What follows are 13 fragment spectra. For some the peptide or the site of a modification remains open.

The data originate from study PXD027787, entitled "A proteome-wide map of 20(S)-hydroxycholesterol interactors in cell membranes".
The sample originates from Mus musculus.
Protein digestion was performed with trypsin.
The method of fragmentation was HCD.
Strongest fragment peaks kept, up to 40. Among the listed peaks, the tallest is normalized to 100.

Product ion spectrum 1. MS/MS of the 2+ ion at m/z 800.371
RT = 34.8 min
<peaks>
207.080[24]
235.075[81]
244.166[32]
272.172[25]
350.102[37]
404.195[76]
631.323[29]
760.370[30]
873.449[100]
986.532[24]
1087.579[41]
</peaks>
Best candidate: M[Oxidation]SDYTIIENIC[Carbamidomethyl]PK
Confidence: 99%
Other contenders: nothing close
Peak identities:
<peaks>
207.080[24] = a2+
235.075[81] = b2+
244.166[32] = y2+
272.172[25] = unknown
350.102[37] = b3+
404.195[76] = y3+
631.323[29] = y5+
760.370[30] = y6+
873.449[100] = y7+
986.532[24] = y8+
1087.579[41] = y9+
</peaks>

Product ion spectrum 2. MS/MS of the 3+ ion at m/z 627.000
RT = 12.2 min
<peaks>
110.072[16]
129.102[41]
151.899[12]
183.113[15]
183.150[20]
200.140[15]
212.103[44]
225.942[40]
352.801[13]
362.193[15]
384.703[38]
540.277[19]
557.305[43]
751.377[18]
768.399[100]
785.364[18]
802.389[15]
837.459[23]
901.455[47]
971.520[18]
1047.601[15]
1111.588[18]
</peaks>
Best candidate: KINSNPNPLVQM[Oxidation]SVGHK
Confidence: 90%
Other contenders: nothing close
Peak identities:
<peaks>
110.072[16] = Imm-H
129.102[41] = y1-H2O+
151.899[12] = unknown
183.113[15] = unknown
183.150[20] = unknown
200.140[15] = unknown
212.103[44] = NP internal
225.942[40] = unknown
352.801[13] = unknown
362.193[15] = unknown
384.703[38] = b7++
540.277[19] = b5-NH3+
557.305[43] = b5+
751.377[18] = b7-NH3+
768.399[100] = b7+
785.364[18] = y7-NH3+
802.389[15] = y7+
837.459[23] = y8-CH4SO+
901.455[47] = y8+
971.520[18] = unknown
1047.601[15] = y10-CH4SO+
1111.588[18] = y10+
</peaks>

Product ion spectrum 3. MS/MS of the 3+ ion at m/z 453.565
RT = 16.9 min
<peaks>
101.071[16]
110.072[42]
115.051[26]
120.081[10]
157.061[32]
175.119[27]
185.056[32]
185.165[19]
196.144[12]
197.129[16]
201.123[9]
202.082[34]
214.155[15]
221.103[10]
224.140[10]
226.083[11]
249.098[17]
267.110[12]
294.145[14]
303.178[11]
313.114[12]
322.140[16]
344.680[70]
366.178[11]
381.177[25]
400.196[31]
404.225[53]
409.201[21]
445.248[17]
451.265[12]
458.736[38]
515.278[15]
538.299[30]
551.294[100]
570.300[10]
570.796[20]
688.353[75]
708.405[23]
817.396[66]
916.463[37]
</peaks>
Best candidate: SNQLVEHFTQR
Confidence: 99%
Other contenders: nothing close
Peak identities:
<peaks>
101.071[16] = Imm-Q
110.072[42] = Imm-H
115.051[26] = unknown
120.081[10] = Imm-F
157.061[32] = unknown
175.119[27] = y1+
185.056[32] = b2-NH3+
185.165[19] = unknown
196.144[12] = unknown
197.129[16] = unknown
201.123[9] = unknown
202.082[34] = b2+
214.155[15] = unknown
221.103[10] = unknown
224.140[10] = unknown
226.083[11] = unknown
249.098[17] = EH-H2O internal
267.110[12] = EH internal
294.145[14] = unknown
303.178[11] = y2+
313.114[12] = b3-NH3+
322.140[16] = unknown
344.680[70] = y5++
366.178[11] = VEH internal
381.177[25] = unknown
400.196[31] = y6-H2O++
404.225[53] = y3+
409.201[21] = y6++
445.248[17] = unknown
451.265[12] = unknown
458.736[38] = y7++
515.278[15] = y8++
538.299[30] = unknown
551.294[100] = y4+
570.300[10] = y9-H2O++
570.796[20] = y9-NH3++
688.353[75] = y5+
708.405[23] = unknown
817.396[66] = y6+
916.463[37] = y7+
</peaks>

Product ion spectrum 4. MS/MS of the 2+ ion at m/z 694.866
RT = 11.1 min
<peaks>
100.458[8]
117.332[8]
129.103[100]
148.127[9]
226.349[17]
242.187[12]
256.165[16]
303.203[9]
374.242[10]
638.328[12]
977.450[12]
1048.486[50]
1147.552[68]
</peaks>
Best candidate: IKVAEDETEAGVK
Confidence: 99%
Other contenders: nothing close
Peak identities:
<peaks>
100.458[8] = unknown
117.332[8] = unknown
129.103[100] = y1-H2O+
148.127[9] = unknown
226.349[17] = unknown
242.187[12] = b2+
256.165[16] = unknown
303.203[9] = y3+
374.242[10] = y4+
638.328[12] = y12++
977.450[12] = y9+
1048.486[50] = y10+
1147.552[68] = y11+
</peaks>

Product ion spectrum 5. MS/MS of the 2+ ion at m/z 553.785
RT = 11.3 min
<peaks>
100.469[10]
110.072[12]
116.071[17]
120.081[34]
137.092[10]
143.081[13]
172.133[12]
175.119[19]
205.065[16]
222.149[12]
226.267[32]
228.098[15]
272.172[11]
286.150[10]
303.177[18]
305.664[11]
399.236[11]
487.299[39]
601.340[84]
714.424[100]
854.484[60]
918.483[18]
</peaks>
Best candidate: STGM[Oxidation]LNAIQR
Confidence: 99%
Other contenders: nothing close
Peak identities:
<peaks>
100.469[10] = unknown
110.072[12] = unknown
116.071[17] = unknown
120.081[34] = unknown
137.092[10] = unknown
143.081[13] = unknown
172.133[12] = unknown
175.119[19] = y1+
205.065[16] = GM[Oxidation] internal
222.149[12] = unknown
226.267[32] = unknown
228.098[15] = b3-H2O+
272.172[11] = unknown
286.150[10] = y2-NH3+
303.177[18] = y2+
305.664[11] = unknown
399.236[11] = y3-NH3+
487.299[39] = y4+
601.340[84] = y5+
714.424[100] = y6+
854.484[60] = y8-CH4SO+
918.483[18] = y8+
</peaks>

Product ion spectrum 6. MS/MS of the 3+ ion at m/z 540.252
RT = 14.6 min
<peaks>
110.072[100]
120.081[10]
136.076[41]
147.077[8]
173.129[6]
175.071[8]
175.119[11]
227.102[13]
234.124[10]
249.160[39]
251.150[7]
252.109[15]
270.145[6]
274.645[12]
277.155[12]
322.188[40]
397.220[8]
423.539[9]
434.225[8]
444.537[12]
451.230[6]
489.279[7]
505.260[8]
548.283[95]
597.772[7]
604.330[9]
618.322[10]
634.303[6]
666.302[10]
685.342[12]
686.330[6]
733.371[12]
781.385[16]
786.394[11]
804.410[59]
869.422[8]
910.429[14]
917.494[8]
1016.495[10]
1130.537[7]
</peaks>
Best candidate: SSIHNFM[Oxidation]THPEFR
Confidence: 99%
Other contenders: nothing close
Peak identities:
<peaks>
110.072[100] = Imm-H
120.081[10] = Imm-F
136.076[41] = unknown
147.077[8] = a2+
173.129[6] = unknown
175.071[8] = b2+
175.119[11] = y1+
227.102[13] = PE internal
234.124[10] = unknown
249.160[39] = unknown
251.150[7] = IH internal
252.109[15] = HN internal
270.145[6] = b3-H2O+
274.645[12] = y4++
277.155[12] = unknown
322.188[40] = y2+
397.220[8] = unknown
423.539[9] = unknown
434.225[8] = unknown
444.537[12] = y10+++
451.230[6] = y3+
489.279[7] = unknown
505.260[8] = unknown
548.283[95] = y4+
597.772[7] = y9++
604.330[9] = unknown
618.322[10] = unknown
634.303[6] = y10-CH4SO++
666.302[10] = y10++
685.342[12] = y5+
686.330[6] = b6+
733.371[12] = unknown
781.385[16] = unknown
786.394[11] = y6+
804.410[59] = unknown
869.422[8] = y7-CH4SO+
910.429[14] = unknown
917.494[8] = unknown
1016.495[10] = y8-CH4SO+
1130.537[7] = y9-CH4SO+
</peaks>

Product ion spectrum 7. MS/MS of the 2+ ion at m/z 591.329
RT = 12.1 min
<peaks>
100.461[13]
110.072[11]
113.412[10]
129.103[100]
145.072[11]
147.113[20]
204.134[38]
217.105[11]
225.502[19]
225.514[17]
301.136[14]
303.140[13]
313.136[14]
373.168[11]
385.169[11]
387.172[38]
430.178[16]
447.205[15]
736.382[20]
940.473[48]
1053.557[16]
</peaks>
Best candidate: KLGFTGSTSVGK
Confidence: 90%
Other contenders: nothing close
Peak identities:
<peaks>
100.461[13] = unknown
110.072[11] = unknown
113.412[10] = unknown
129.103[100] = y1-H2O+
145.072[11] = unknown
147.113[20] = y1+
204.134[38] = y2+
217.105[11] = unknown
225.502[19] = unknown
225.514[17] = unknown
301.136[14] = unknown
303.140[13] = unknown
313.136[14] = unknown
373.168[11] = unknown
385.169[11] = unknown
387.172[38] = unknown
430.178[16] = unknown
447.205[15] = unknown
736.382[20] = y8+
940.473[48] = y10+
1053.557[16] = y11+
</peaks>

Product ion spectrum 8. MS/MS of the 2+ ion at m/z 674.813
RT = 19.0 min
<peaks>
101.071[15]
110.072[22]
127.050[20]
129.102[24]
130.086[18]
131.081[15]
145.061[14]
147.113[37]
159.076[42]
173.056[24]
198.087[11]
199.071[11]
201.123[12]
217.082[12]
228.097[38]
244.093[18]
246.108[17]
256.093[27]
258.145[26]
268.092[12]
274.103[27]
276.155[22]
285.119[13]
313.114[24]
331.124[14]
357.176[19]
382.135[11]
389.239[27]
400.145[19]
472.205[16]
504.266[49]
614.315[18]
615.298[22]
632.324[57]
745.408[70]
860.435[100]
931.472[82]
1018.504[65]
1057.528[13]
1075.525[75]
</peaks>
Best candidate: GDTGSADIQDLEK
Confidence: 99%
Other contenders: nothing close
Peak identities:
<peaks>
101.071[15] = Imm-Q
110.072[22] = unknown
127.050[20] = unknown
129.102[24] = y1-H2O+
130.086[18] = y1-NH3+
131.081[15] = TG-CO internal
145.061[14] = a2+
147.113[37] = y1+
159.076[42] = TG internal
173.056[24] = b2+
198.087[11] = unknown
199.071[11] = DT-H2O internal
201.123[12] = unknown
217.082[12] = DT internal
228.097[38] = unknown
244.093[18] = QD internal
246.108[17] = a3+
256.093[27] = b3-H2O+
258.145[26] = y2-H2O+
268.092[12] = unknown
274.103[27] = b3+
276.155[22] = y2+
285.119[13] = unknown
313.114[24] = b4-H2O+
331.124[14] = b4+
357.176[19] = DIQ internal
382.135[11] = unknown
389.239[27] = y3+
400.145[19] = b5-H2O+
472.205[16] = DIQD internal
504.266[49] = y4+
614.315[18] = y5-H2O+
615.298[22] = y5-NH3+
632.324[57] = y5+
745.408[70] = y6+
860.435[100] = y7+
931.472[82] = y8+
1018.504[65] = y9+
1057.528[13] = unknown
1075.525[75] = y10+
</peaks>

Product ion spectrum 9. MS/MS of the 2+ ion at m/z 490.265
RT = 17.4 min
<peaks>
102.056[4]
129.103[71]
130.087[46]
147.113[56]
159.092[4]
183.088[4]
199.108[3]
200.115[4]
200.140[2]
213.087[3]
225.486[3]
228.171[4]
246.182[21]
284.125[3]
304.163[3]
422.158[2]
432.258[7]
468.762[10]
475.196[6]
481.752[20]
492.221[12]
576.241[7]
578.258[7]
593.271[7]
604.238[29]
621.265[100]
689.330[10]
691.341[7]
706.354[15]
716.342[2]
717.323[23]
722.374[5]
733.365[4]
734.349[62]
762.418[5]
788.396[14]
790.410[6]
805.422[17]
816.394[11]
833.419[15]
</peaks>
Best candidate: [Gln->pyro-Glu]-QTFFNLVK
Confidence: 55%
Other contenders: nothing close
Peak identities:
<peaks>
102.056[4] = unknown
129.103[71] = y1-H2O+
130.087[46] = y1-NH3+
147.113[56] = y1+
159.092[4] = unknown
183.088[4] = unknown
199.108[3] = unknown
200.115[4] = unknown
200.140[2] = unknown
213.087[3] = b2+
225.486[3] = unknown
228.171[4] = y2-H2O+
246.182[21] = y2+
284.125[3] = unknown
304.163[3] = unknown
422.158[2] = unknown
432.258[7] = unknown
468.762[10] = unknown
475.196[6] = unknown
481.752[20] = prec-NH3++
492.221[12] = unknown
576.241[7] = unknown
578.258[7] = unknown
593.271[7] = a5+
604.238[29] = b5-NH3+
621.265[100] = b5+
689.330[10] = unknown
691.341[7] = unknown
706.354[15] = a6+
716.342[2] = b6-H2O+
717.323[23] = b6-NH3+
722.374[5] = unknown
733.365[4] = unknown
734.349[62] = b6+
762.418[5] = unknown
788.396[14] = unknown
790.410[6] = unknown
805.422[17] = a7+
816.394[11] = b7-NH3+
833.419[15] = b7+
</peaks>

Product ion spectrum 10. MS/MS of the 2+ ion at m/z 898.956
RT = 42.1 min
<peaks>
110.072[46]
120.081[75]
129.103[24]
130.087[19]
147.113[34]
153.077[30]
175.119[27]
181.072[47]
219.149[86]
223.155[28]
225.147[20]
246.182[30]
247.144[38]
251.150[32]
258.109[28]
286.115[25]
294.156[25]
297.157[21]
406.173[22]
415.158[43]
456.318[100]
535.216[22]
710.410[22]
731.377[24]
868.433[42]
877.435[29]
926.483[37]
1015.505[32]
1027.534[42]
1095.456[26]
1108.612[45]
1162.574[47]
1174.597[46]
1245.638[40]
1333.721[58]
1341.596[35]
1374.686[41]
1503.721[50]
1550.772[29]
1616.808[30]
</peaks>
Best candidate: FVSSTIFFHC[Carbamidomethyl]DPLVK
Confidence: 99%
Other contenders: nothing close
Peak identities:
<peaks>
110.072[46] = Imm-H
120.081[75] = Imm-F
129.103[24] = y1-H2O+
130.087[19] = y1-NH3+
147.113[34] = y1+
153.077[30] = unknown
175.119[27] = unknown
181.072[47] = unknown
219.149[86] = a2+
223.155[28] = unknown
225.147[20] = unknown
246.182[30] = y2+
247.144[38] = b2+
251.150[32] = unknown
258.109[28] = unknown
286.115[25] = unknown
294.156[25] = unknown
297.157[21] = unknown
406.173[22] = unknown
415.158[43] = unknown
456.318[100] = y4+
535.216[22] = unknown
710.410[22] = unknown
731.377[24] = y6+
868.433[42] = y7+
877.435[29] = unknown
926.483[37] = unknown
1015.505[32] = y8+
1027.534[42] = unknown
1095.456[26] = unknown
1108.612[45] = unknown
1162.574[47] = y9+
1174.597[46] = unknown
1245.638[40] = unknown
1333.721[58] = unknown
1341.596[35] = b11+
1374.686[41] = unknown
1503.721[50] = unknown
1550.772[29] = y13+
1616.808[30] = unknown
</peaks>

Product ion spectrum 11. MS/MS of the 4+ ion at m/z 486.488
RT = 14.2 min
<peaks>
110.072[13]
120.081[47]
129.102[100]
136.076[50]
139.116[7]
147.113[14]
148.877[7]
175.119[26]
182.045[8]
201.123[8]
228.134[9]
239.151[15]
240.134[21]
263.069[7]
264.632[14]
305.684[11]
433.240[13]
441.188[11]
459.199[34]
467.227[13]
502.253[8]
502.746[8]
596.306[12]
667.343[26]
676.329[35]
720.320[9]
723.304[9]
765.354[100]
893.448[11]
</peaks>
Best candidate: KVEGFDM[Oxidation]VQKPSNYER
Confidence: 90%
Other contenders: nothing close
Peak identities:
<peaks>
110.072[13] = unknown
120.081[47] = Imm-F
129.102[100] = unknown
136.076[50] = Imm-Y
139.116[7] = unknown
147.113[14] = unknown
148.877[7] = unknown
175.119[26] = y1+
182.045[8] = unknown
201.123[8] = unknown
228.134[9] = VQ internal
239.151[15] = unknown
240.134[21] = unknown
263.069[7] = DM[Oxidation] internal
264.632[14] = unknown
305.684[11] = unknown
433.240[13] = unknown
441.188[11] = unknown
459.199[34] = unknown
467.227[13] = y3+
502.253[8] = y8-H2O++
502.746[8] = y8-NH3++
596.306[12] = unknown
667.343[26] = unknown
676.329[35] = b6+
720.320[9] = unknown
723.304[9] = unknown
765.354[100] = y6+
893.448[11] = y7+
</peaks>

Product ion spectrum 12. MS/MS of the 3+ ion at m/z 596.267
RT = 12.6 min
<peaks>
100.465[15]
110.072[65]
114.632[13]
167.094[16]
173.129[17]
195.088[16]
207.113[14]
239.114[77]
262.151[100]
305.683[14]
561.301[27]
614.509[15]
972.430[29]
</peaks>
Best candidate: THSFENVNC[Carbamidomethyl]HLADSR
Confidence: 90%
Other contenders: nothing close
Peak identities:
<peaks>
100.465[15] = unknown
110.072[65] = Imm-H
114.632[13] = unknown
167.094[16] = unknown
173.129[17] = unknown
195.088[16] = unknown
207.113[14] = unknown
239.114[77] = b2+
262.151[100] = y2+
305.683[14] = unknown
561.301[27] = y5+
614.509[15] = unknown
972.430[29] = y8+
</peaks>

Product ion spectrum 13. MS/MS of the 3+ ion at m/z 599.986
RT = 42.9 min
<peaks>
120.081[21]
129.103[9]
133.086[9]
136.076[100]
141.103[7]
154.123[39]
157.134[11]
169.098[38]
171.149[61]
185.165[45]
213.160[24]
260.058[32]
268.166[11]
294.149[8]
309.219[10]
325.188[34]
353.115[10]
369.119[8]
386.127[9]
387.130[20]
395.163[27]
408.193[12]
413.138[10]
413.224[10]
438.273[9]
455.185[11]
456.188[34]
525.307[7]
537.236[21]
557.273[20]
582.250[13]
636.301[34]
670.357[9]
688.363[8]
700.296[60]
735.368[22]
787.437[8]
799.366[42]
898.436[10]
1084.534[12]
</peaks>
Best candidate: VLPAVGISYVVYENM[Oxidation]K
Confidence: 90%
Other contenders: nothing close
Peak identities:
<peaks>
120.081[21] = unknown
129.103[9] = y1-H2O+
133.086[9] = unknown
136.076[100] = Imm-Y
141.103[7] = unknown
154.123[39] = unknown
157.134[11] = unknown
169.098[38] = unknown
171.149[61] = unknown
185.165[45] = a2+
213.160[24] = b2+
260.058[32] = unknown
268.166[11] = PAV internal
294.149[8] = y2+
309.219[10] = unknown
325.188[34] = PAVG internal
353.115[10] = unknown
369.119[8] = unknown
386.127[9] = unknown
387.130[20] = unknown
395.163[27] = unknown
408.193[12] = y3+
413.138[10] = unknown
413.224[10] = unknown
438.273[9] = PAVGI internal
455.185[11] = unknown
456.188[34] = unknown
525.307[7] = PAVGIS internal
537.236[21] = y4+
557.273[20] = unknown
582.250[13] = unknown
636.301[34] = y5-CH4SO+
670.357[9] = unknown
688.363[8] = unknown
700.296[60] = y5+
735.368[22] = y6-CH4SO+
787.437[8] = unknown
799.366[42] = y6+
898.436[10] = y7+
1084.534[12] = y9-CH4SO+
</peaks>